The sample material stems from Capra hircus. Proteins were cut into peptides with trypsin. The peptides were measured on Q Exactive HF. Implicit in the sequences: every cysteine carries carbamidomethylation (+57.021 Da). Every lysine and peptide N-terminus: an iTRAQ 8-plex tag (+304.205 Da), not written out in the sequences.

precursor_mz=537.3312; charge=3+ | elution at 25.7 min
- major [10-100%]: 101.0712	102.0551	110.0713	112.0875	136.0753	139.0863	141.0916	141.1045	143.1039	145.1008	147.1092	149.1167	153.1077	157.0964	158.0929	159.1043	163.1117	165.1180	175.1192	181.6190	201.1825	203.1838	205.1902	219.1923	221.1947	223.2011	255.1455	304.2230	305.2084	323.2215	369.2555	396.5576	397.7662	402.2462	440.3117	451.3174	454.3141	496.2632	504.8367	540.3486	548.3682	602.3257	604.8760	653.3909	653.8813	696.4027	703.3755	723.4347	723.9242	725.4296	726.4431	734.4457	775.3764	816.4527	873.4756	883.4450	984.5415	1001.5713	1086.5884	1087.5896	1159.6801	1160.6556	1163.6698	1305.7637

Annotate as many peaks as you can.
y1 +R 175.1192
y3 +QV 402.2462
y5 +AE 602.3257
y6 +T 703.3755
y7 +L 816.4527
y8 +G 873.4756
b1 2+ +K 369.2555
b2 2+ +G 397.7662
b3 2+ +L 454.3141
b4 2+ +T 504.8367
b5 2+ +A 540.3486
b6 2+ +E 604.8760
y1-NH3 158.0929
Imm-Q 101.0712
Imm-E 102.0551
Imm-R-NH3 112.0875

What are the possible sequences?
KGLTAEQVR
Estimated confidence: 0.99

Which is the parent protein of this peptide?
COMM domain containing 7 (COMMD7, A0A8C2NYT1), residues 85 to 93.